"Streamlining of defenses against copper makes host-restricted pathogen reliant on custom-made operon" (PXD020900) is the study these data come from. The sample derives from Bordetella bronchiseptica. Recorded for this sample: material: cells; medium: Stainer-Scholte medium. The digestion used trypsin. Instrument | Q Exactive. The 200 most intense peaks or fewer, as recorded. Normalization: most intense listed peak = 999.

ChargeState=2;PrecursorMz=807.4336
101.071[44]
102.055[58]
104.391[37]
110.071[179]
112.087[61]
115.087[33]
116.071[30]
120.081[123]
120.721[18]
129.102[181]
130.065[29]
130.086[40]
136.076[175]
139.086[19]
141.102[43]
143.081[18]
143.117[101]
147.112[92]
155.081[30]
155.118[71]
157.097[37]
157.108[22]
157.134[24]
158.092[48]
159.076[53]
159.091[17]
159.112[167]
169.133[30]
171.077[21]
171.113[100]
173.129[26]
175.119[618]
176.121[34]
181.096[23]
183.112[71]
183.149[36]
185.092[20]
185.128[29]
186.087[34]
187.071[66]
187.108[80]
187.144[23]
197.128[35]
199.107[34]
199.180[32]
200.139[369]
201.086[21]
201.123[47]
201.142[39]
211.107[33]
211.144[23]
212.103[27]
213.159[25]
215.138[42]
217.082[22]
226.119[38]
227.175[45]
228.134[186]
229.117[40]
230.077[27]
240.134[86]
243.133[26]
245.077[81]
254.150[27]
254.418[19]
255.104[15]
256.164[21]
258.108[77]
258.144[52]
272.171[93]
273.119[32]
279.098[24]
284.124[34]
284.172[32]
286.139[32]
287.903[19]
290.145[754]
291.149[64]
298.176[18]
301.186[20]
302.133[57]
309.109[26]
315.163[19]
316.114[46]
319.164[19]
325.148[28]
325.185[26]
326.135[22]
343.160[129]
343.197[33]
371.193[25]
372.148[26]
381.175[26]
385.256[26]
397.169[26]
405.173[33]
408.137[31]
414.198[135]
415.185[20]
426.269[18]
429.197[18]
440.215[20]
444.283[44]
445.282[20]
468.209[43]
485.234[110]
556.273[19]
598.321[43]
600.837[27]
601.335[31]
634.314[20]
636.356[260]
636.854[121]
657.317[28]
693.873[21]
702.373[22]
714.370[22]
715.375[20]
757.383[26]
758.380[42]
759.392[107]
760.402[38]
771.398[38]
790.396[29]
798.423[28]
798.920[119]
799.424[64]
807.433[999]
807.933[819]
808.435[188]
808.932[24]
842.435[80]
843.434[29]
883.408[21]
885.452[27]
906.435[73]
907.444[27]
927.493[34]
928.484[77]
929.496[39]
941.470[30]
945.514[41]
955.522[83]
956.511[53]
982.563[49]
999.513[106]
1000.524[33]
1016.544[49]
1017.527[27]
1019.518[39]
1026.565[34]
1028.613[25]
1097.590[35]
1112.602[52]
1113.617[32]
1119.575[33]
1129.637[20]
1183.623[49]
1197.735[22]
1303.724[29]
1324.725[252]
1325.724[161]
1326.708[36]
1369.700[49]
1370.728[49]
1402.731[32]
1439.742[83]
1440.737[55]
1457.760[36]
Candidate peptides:
- NIDAALAGITIRDDR | secure, 99%
Formula: C67H116N22O24
Measured neutral mass: 1612.853 Da
Residues the ladder does not order: N1-I2, G8-R12
Interpreted peaks:
- 112.087: imm. R-17
- 115.087: AA-28 internal
- 143.081: AA internal
- 143.117: GI-28 internal
- 157.108: y1-18
- 157.134: AL-28 internal
- 158.092: y1-17
- 159.076: DA-28 internal
- 171.113: GI internal
- 175.119: y1
- 176.121: y1 13C
- 185.128: AL internal
- 187.071: DA internal
- 187.144: IT-28 internal
- 197.128: IT-18 internal
- 200.139: a2
- 201.123: ID-28 internal
- 201.142: a2 13C
- 211.107: b2-17
- 215.138: IT internal
- 228.134: b2
- 229.117: ID internal
- 256.164: AAL internal
- 258.108: DAA internal
- 273.119: y2-17
- 290.145: y2
- 291.149: y2 13C
- 315.163: a3
- 325.148: b3-18
- 326.135: b3-17
- 343.160: b3
- 343.197: AGIT internal
- 371.193: IDAA internal
- 397.169: b4-17
- 405.173: y3
- 414.198: b4
- 468.209: b5-17
- 485.234: b5
- 598.321: b6
- 600.837: y11^2
- 601.335: y11^2 13C
- 636.356: y12^2
- 636.854: y12^2 13C
- 693.873: y13^2
- 758.380: y6-17
- 798.423: parent-18^2
- 798.920: parent-17^2
- 799.424: parent-17^2 13C
- 807.433: parent^2
- 807.933: parent^2 13C
- 808.435: parent^2 13C2
- 808.932: parent^2 13C3
- 927.493: y8-18
- 928.484: y8-17
- 929.496: y8-17 13C
- 945.514: y8
- 999.513: y9-17
- 1000.524: y9-17 13C
- 1016.544: y9
- 1112.602: y10-17
- 1129.637: y10
- 1324.725: b13
- 1325.724: b13 13C
- 1369.700: y13-17
- 1439.742: b14
- 1440.737: b14 13C
Probably mixed in: SVDEYLM[Oxidation]GTSELPR, charge 2, m/z 806.88; its peaks: b2 187.108, y2 272.171, b3 302.133, y3 385.256, y6 702.373, y8 906.435, y9 1019.518